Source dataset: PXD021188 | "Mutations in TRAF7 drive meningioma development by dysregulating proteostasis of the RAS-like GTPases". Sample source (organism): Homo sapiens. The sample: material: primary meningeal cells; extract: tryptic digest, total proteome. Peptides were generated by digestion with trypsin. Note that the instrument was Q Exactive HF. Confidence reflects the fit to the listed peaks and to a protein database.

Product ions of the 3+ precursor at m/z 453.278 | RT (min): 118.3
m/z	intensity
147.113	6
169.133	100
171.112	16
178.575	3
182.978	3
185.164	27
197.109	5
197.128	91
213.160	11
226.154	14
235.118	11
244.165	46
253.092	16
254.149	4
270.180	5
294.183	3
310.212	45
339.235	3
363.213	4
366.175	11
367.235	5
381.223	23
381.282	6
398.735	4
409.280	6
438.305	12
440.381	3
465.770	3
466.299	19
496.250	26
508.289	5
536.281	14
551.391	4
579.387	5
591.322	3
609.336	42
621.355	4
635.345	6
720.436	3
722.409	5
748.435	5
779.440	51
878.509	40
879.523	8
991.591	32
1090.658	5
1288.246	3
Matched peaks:
147.113	y1 +K
244.165	y2 +P
381.223	y3 +H
496.250	y4 +D
609.336	y5 +L
779.440	y7 +GL
878.509	y8 +V
991.591	y9 +L
1090.658	y10 +V
171.112	b2 +GI
367.235	b4 +PV
579.387	b6 +LV
226.154	y2-H2O
363.213	y3-H2O
591.322	y5-H2O
551.391	a6
270.180	int(LVG)
310.212	int(IPV)
366.175	int(LDH)
409.280	int(PVLV)
466.299	int(PVLVG)
Sequence: GIPVLVGLLDHPK
Confidence: 99%
Mods: none | Chemical formula: C64H108N16O16 | Share of listed intensity explained: 53% | Source protein: Catenin delta-1 (CTNND1, O60716) | Observed mass: 1356.812 Da | Residues the ladder does not order: G1-I2, G7-L8